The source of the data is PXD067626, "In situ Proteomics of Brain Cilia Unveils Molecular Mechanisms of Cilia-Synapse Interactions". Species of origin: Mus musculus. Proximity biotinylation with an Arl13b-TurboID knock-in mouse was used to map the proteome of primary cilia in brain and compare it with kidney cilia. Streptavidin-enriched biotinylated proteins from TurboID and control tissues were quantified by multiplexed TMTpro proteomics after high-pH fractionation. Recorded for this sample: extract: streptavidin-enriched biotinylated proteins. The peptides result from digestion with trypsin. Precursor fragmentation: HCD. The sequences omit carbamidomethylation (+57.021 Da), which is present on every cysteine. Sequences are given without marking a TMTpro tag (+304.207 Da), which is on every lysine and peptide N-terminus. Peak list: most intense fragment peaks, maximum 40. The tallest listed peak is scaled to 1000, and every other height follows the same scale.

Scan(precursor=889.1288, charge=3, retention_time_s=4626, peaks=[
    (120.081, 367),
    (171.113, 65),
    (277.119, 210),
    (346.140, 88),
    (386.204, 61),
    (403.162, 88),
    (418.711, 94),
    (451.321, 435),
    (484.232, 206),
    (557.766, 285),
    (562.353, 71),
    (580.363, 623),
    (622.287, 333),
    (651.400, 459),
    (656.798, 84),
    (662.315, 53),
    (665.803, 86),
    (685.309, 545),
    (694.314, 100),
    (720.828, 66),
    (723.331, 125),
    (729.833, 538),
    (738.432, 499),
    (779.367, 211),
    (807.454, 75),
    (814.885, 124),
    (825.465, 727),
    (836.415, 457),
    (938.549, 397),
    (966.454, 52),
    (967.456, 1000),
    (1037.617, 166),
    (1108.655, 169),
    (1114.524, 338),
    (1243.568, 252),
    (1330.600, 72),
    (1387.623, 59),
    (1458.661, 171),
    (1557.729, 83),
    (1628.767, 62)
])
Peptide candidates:
  EECLMFESGAVAVLSSAEK	99%
PTMs: only the fixed ones
Formula: C103[13C]14H191N23[15N]4O38S2
Theoretical neutral mass: 2664.3636 Da
Precursor mass error: +0.4 ppm
Intensity explained: 70%
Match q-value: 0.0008
Protein: Synaptojanin-1 (Synj1, Q8CHC4)
Residues: 28-46
Protein's organism: Mus musculus
Precursor neutral mass: 2664.365 Da
Order not fixed by the main ion series: E1-C3
What each peak is: y1 at 451.321 | y2 at 580.363 | y3 at 651.400 | y4 at 738.432 | y5 at 825.465 | y6 at 938.549 | y7 at 1037.617 | y8 at 1108.655 | b3 at 723.331 | b4 at 836.415 | b5 at 967.456 | b6 at 1114.524 | b7 at 1243.568 | b8 at 1330.600 | b9 at 1387.623 | b10 at 1458.661 | b11 at 1557.729 | b12 at 1628.767 | y2-18 at 562.353 | y5-18 at 807.454 | internal AV at 171.113 | internal FE at 277.119 | immonium F at 120.081